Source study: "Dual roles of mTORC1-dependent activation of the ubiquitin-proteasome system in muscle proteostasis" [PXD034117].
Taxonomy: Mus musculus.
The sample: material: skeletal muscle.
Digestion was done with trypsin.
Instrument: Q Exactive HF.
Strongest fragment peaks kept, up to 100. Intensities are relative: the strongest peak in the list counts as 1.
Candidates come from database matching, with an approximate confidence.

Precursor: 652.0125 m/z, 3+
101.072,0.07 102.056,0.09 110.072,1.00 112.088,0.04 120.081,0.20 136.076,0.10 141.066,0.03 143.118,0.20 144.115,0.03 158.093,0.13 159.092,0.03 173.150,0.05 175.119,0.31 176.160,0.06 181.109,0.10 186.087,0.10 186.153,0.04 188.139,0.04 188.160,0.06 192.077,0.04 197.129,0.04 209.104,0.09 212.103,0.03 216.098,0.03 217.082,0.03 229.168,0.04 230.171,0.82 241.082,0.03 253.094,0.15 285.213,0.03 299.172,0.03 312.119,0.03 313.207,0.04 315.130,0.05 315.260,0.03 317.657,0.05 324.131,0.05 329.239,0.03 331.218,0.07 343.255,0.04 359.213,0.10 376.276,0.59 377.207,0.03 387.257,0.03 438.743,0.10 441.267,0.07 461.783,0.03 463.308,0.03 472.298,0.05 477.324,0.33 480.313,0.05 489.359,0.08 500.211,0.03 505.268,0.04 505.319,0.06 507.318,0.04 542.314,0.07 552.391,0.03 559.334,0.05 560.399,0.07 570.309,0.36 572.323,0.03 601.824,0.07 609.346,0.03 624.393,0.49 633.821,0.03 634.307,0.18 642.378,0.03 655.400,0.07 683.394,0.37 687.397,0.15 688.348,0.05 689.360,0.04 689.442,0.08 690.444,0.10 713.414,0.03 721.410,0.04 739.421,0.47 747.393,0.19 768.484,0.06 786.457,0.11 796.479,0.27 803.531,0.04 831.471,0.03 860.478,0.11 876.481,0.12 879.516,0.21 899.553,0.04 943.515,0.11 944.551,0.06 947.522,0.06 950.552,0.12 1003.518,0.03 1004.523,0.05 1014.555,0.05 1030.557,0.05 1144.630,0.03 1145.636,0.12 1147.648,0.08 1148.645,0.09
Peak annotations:
| m/z | ion |
|---|---|
| 376.28 | y1+ |
| 477.32 | y2+ |
| 624.39 | y3+ |
| 739.42 | y4+ |
| 876.48 | y5+ |
| 438.74 | y5++ |
| 947.52 | y6+ |
| 377.21 | b1+ |
| 505.27 | b2+ |
| 634.31 | b3+ |
| 747.39 | b4+ |
| 860.48 | b5+ |
| 721.41 | y4-H2O+ |
| 1030.56 | y7-CH4SO+ |
| 441.27 | b2-CH4SO+ |
| 570.31 | b3-CH4SO+ |
| 683.39 | b4-CH4SO+ |
| 796.48 | b5-CH4SO+ |
| 943.52 | b6-CH4SO+ |
| 1014.56 | b7-CH4SO+ |
| 324.13 | internal-AHD |
| 101.07 | Imm-Q |
| 102.06 | Imm-E |
| 110.07 | Imm-H |
| 120.08 | Imm-F |
| 230.17 | tag ion |
Leading candidate: (+229.16)-M(+15.99)QELLM(+15.99)AHDFTK(+229.16)
Probability correct: 99%
Molecular formula: C80[13C]8H142N18[15N]2O25S2
Monoisotopic mass: 1953.0106 Da
Explained intensity: 57%
Cleavages seen: 11 of 11
Protein match: EH domain-containing protein 2 (Ehd2, Q8BH64)
Position in protein: 359-370
Observed mass: 1953.016 Da
Order not fixed by the main ion series: none